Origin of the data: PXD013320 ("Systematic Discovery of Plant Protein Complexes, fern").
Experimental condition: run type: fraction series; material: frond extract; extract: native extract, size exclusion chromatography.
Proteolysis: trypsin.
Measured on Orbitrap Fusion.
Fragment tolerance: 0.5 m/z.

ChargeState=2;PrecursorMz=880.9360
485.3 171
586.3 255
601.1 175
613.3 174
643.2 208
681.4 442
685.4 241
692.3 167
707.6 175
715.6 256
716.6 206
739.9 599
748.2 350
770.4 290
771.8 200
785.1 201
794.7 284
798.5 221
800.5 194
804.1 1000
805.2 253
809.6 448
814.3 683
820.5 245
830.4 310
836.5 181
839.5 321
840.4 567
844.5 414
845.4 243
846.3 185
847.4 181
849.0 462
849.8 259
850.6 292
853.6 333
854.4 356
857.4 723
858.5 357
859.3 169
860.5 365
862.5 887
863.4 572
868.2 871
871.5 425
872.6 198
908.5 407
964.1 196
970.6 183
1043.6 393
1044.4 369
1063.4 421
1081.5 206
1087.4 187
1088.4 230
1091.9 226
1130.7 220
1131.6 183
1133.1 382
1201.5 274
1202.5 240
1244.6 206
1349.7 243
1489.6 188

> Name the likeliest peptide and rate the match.
TPLTM(ox)ASWGDVTNVPR (confidence 0.99)

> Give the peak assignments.
485.3	y(4)
586.3	y(5)
613.3	b(6)-H2O
685.4	y(6)
800.5	y(7)
830.4	y(15)^2
857.4	y(8)
858.5	y(8)+i
871.5	precursor-H2O^2
1043.6	y(9)
1130.7	y(10)
1131.6	y(10)+i
1201.5	y(11)
1202.5	y(11)+i
1489.6	b(14)

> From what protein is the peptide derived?
Alpha-MPP (KP509_14G086800, A0A8T2TBP3), residues 488 to 503.

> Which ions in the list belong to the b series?
b14.

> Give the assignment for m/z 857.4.
The ion y(8) gives the peak at m/z 857.4; it corresponds to the last 8 residues (GDVTNVPR), charge 1+.